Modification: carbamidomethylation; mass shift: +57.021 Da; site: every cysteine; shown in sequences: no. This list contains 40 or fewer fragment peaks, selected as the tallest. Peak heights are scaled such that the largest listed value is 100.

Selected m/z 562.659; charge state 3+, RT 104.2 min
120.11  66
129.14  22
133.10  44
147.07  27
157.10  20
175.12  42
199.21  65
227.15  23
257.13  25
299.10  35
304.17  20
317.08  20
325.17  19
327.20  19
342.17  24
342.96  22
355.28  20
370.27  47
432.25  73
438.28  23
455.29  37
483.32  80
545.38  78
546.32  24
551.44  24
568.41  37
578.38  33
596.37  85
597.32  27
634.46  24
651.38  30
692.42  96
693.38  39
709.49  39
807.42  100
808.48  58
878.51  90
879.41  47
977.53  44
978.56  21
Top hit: LLGAGAIIVADFIQER
Conf.: 0.99
Mods: none
Elemental formula: C77H128N20O22
Calculated mass: 1684.9512 Da
Intensity explained: 72%
Measured neutral mass: 1684.955 Da
Stretches of unproven order: G3-A4, G5-A6
Peak assignments:
F immonium: 120.11
y1-18: 157.10
y1: 175.12
a2: 199.21
b2: 227.15
y2: 304.17
a4: 327.20
b4: 355.28
y3: 432.25
b6: 483.32
y4: 545.38
y4 isotope: 546.32
b7-18: 578.38
b7: 596.37
b7 isotope: 597.32
y5: 692.42
y5 isotope: 693.38
b8: 709.49
y6: 807.42
y6 isotope: 808.48
y7: 878.51
y7 isotope: 879.41
y8: 977.53
y8 isotope: 978.56

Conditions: The study covers Rhizobium sp. Leaf68 and Sphingomonas sp. Leaf257. Protease used: trypsin. Spectra from Orbitrap Fusion, fragmentation method HCD. Fragments were measured at unit resolution, so match them within 0.5 m/z.